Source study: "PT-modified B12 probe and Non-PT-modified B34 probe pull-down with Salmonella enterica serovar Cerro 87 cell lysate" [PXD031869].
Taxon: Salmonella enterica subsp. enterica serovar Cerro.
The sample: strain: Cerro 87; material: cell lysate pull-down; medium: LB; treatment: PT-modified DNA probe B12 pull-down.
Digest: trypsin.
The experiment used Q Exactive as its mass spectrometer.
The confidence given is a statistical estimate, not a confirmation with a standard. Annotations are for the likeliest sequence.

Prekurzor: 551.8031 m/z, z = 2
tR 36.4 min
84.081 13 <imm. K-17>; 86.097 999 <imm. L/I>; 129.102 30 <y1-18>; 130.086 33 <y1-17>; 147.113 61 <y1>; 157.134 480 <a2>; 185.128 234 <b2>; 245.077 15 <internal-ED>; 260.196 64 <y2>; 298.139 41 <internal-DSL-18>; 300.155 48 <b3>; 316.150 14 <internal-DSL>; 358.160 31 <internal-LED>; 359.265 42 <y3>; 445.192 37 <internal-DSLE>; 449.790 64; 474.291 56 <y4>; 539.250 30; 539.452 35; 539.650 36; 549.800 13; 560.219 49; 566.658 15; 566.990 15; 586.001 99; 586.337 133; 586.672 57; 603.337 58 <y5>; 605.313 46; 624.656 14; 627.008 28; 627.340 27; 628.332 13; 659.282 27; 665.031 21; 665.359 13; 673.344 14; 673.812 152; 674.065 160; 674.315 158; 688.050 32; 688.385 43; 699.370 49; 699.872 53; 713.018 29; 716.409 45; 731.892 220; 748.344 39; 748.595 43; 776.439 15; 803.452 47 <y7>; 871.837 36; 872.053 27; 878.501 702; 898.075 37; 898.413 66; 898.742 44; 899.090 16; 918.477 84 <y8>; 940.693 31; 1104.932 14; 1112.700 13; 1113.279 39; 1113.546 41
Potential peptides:
* LADSLEDVLK (confidence 99%)
Calculated mass: 1101.5918 Da
Error: -0.1 ppm
Backbone bonds with an ion: 7 of 9
Neutral mass: 1101.592 Da
Residues whose order the peaks leave open: L1-A2, S4-L5